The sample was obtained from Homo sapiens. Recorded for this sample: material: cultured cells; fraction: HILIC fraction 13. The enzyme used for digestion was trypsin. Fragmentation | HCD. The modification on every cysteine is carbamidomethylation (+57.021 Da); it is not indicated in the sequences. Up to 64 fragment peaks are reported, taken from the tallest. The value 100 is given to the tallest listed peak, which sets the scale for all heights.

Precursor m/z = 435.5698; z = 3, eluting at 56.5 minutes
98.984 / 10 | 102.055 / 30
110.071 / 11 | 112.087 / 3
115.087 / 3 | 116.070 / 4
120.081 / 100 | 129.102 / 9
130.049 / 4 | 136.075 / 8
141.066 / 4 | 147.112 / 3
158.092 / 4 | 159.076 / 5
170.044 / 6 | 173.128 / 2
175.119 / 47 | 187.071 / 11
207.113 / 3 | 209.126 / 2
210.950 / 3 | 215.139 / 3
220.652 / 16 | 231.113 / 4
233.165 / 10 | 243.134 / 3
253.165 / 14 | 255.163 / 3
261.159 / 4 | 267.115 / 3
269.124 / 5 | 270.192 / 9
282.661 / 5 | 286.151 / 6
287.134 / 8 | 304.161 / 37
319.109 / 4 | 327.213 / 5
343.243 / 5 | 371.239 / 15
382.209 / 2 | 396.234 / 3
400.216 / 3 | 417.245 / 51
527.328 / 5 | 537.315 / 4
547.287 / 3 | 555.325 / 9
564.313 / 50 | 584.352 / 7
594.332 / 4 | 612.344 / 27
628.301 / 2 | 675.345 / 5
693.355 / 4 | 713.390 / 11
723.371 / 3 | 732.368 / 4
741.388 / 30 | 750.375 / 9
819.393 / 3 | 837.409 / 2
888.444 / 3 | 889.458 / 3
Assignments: 175.119 = y1; 304.161 = y2; 417.245 = y3; 209.126 = y3²⁺; 564.313 = y4; 282.661 = y4²⁺; 693.355 = y5; 750.375 = y6; 837.409 = y7; 270.192 = b2; 371.239 = b3; 555.325 = b5; 612.344 = b6; 741.388 = b7; 158.092 = y1-NH3; 286.151 = y2-H2O; 287.134 = y2-NH3; 400.216 = y3-NH3; 547.287 = y4-NH3; 675.345 = y5-H2O; 732.368 = y6-H2O; 819.393 = y7-H2O; 253.165 = b2-NH3; 537.315 = b5-H2O; 594.332 = b6-H2O; 723.371 = b7-H2O; 343.243 = a3; 527.328 = a5; 584.352 = a6; 713.390 = a7; 159.076 = int. GE-CO; 187.071 = int. GE; 215.139 = int. LE-CO; 233.165 = int. FL-CO; 243.134 = int. LE; 261.159 = int. FL; 102.055 = immonium E; 112.087 = immonium R-NH3; 120.081 = immonium F
Likeliest peptide: IRTPSGEFLER
Confidence: 99%
Molecular formula: C57H93N17O18
Theoretical neutral mass: 1303.6884 Da
Precursor error: -0.7 ppm
Matched intensity: 82%
Cleavages seen: 9 of 10
Protein match: FAS-associated factor 1 (FAF1, Q9UNN5)
Species: Homo sapiens
Measured neutral mass: 1303.688 Da